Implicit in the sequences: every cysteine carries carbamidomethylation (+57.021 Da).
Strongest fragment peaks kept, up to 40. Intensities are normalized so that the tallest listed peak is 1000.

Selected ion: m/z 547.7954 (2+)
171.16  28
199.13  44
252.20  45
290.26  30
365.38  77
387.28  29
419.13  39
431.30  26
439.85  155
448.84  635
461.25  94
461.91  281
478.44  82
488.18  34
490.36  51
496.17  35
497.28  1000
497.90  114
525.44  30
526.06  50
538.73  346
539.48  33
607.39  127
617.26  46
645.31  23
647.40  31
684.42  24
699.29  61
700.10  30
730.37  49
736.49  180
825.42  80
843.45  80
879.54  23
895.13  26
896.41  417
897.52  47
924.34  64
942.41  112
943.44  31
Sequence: TPCEEILVK(+6.02) - very strong, 99%
Formula: C41[13C]6H81N11O16S
Share of listed intensity explained: 77%
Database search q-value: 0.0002
From protein: Filamin-A (Flna, Q8BTM8)
Location: 2599-2607
Taxon: Mus musculus
Order not fixed by the main ion series: none
Annotation: 497.28 = y8(2+); 448.84 = y7(2+); 896.41 = y7; 538.73 = prec-H2O(2+); 736.49 = y6; 439.85 = y7-H2O(2+); 607.39 = y5; 942.41 = b8; 478.44 = y4; 825.42 = b7-H2O; 843.45 = b7; 365.38 = y3; 730.37 = b6; 897.52 = y7 M+1; 617.26 = b5; 252.20 = y2; 199.13 = b2; 488.18 = b4; 943.44 = b8 M+1; 171.16 = a2; 879.54 = y7-NH3

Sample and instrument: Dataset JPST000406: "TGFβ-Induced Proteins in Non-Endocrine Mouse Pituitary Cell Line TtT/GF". Origin (species): Mus musculus. Experimental condition: strain: TtT/GF; material: cultured cells; silac mix: vehicle (light) and TGFβ (heavy); fraction: fraction 4. The proteins underwent trypsin digestion. Acquisition instrument: LTQ Orbitrap. Expect fragment mass errors of up to 0.5 m/z.